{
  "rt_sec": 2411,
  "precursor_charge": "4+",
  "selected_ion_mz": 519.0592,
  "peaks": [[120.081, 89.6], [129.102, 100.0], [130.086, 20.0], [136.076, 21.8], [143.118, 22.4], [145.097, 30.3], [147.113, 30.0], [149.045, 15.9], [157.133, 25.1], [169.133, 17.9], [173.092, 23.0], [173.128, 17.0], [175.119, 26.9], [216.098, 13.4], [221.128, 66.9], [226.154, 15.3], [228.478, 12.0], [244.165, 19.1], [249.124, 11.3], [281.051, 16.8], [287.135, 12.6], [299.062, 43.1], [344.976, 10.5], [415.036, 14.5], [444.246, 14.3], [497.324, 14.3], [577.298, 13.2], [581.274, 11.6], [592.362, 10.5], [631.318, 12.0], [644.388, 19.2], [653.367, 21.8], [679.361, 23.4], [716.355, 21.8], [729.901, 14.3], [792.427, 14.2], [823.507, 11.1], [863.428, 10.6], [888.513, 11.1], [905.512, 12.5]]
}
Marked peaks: imm F (120.081) | y1-H2O (129.102) | y1-NH3 (130.086) | y1 (147.113) | y2-H2O (226.154) | y2 (244.165) | b4 (497.324) | b5 (644.388) | y8 (823.507) | b7 (888.513)
What it could be:
* RILNFLMHPKPSGKPLPK: very likely, 90%
Molecular formula: C97H161N27O21S | Calculated monoisotopic mass: 2072.2081 Da | Precursor mass error: -0.2 ppm | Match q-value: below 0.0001 | Taxon: Homo sapiens

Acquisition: The sample was taken from Homo sapiens. Experimental condition: strain: HEK-293T; material: nuclear extract; extract: mNeonGreen-Trap immunoprecipitation. Enzyme: trypsin. These are HCD spectra acquired on Orbitrap Exploris 480.